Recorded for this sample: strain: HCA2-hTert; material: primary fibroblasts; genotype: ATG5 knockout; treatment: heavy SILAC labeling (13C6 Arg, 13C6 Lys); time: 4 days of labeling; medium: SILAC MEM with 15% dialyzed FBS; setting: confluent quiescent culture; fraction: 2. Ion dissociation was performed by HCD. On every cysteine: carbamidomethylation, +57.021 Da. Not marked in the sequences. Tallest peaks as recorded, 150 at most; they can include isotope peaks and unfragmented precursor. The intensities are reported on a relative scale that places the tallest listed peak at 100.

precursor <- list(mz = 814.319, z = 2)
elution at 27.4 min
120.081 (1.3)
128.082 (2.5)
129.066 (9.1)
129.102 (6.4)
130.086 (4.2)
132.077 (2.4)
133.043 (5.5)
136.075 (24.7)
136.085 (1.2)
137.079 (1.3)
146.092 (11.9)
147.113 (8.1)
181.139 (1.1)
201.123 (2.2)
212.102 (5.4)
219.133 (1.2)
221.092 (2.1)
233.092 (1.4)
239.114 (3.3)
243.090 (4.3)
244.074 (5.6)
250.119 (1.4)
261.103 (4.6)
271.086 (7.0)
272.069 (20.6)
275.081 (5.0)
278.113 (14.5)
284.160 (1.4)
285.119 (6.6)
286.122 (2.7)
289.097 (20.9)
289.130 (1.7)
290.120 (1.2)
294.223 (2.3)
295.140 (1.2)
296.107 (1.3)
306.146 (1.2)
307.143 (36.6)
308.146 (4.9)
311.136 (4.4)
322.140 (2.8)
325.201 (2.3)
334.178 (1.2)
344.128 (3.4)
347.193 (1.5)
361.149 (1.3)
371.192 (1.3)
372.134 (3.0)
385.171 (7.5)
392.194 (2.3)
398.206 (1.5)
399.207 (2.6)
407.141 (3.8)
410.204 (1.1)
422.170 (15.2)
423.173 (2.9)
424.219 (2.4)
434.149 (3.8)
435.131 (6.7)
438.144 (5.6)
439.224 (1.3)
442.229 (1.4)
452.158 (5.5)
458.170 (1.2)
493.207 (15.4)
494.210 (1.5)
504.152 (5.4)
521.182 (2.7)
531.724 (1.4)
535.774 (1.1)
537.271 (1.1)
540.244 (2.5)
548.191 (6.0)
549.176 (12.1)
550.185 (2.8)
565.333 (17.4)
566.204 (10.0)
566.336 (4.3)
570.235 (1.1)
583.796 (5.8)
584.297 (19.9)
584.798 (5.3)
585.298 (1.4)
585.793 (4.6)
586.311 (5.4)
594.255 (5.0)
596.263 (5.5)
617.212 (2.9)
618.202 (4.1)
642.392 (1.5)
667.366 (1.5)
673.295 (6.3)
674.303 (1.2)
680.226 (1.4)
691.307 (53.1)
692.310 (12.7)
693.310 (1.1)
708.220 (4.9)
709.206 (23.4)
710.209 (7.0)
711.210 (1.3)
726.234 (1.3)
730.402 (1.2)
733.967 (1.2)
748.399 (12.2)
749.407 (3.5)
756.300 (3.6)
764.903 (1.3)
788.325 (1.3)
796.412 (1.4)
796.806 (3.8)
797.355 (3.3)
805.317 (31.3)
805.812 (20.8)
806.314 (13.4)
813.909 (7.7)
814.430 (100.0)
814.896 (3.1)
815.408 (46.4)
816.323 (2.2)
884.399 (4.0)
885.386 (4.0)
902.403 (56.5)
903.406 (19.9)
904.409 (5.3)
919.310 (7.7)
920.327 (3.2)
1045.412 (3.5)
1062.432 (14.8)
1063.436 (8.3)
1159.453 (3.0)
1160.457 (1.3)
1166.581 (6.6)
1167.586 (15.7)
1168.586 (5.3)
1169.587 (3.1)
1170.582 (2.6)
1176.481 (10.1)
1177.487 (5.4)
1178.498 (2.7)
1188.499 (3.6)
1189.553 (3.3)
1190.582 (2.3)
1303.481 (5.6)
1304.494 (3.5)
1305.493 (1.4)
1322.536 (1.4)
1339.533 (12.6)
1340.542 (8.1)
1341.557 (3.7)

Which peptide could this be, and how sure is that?
QCYNCPNPTADCK (99%)

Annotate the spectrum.
- 902.40: y8
- 691.31: y6
- 307.14: y2
- 805.32: prec-H2O²⁺
- 136.08: immonium Y
- 709.21: b5-NH3
- 289.10: b2
- 805.81: prec-H2O²⁺+i
- 272.07: b2-NH3
- 903.41: y8+i
- 493.21: y4
- 422.17: y3
- 1062.43: y9
- 278.11: int. YN
- 806.31: prec-H2O²⁺+2i
- 692.31: y6+i
- 1339.53: y11
- 549.18: b4-NH3
- 1176.48: y10
- 566.20: b4
- 1063.44: y9+i
- 1340.54: y11+i
- 147.11: y1
- 919.31: b7-H2O
- 385.17: int. PTAD
- 271.09: b2-H2O
- 710.21: b5-NH3+i
- 435.13: b3-NH3
- 129.10: y1-H2O
- 673.30: y6-H2O
- 548.19: b4-H2O
- 1303.48: b11-H2O
- 438.14: int. CYN
- 452.16: b3
- 596.26: int. PNPTAD
- 133.04: immonium C(cam)
- 212.10: int. PN
- 1177.49: y10+i
- 904.41: y8+2i
- 594.26: y5
- 275.08: int. NC
- 308.15: y2+i
- 708.22: b5-H2O
- 261.10: a2
- 130.09: y1-NH3
- 884.40: y8-H2O
- 434.15: b3-H2O
- 1341.56: y11+2i
- 1304.49: b11-H2O+i
- 1045.41: y9-NH3
- 1159.45: y10-NH3
- 372.13: int. NCP
- 423.17: y3+i
- 1178.50: y10+2i
- 289.13: y2-H2O
- 494.21: y4+i
- 1305.49: b11-H2O+2i
- 531.72: y9²⁺
- 250.12: int. YN-CO
- 137.08: immonium Y+i
- 1160.46: y10-NH3+i
- 726.23: b5
- 788.33: y7-NH3
- 711.21: b5-NH3+2i
- 290.12: y2-NH3
- 674.30: y6-H2O+i
- 693.31: y6+2i
- 410.20: int. PNPT

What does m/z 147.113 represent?
The m/z 147.113 peak is y1, meaning the last residue (K), charge 1+.

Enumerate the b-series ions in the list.
b2, b3, b4 and b5.

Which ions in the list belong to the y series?
y1, y2, y3, y4, y5, y6, y8, y9, y10 and y11.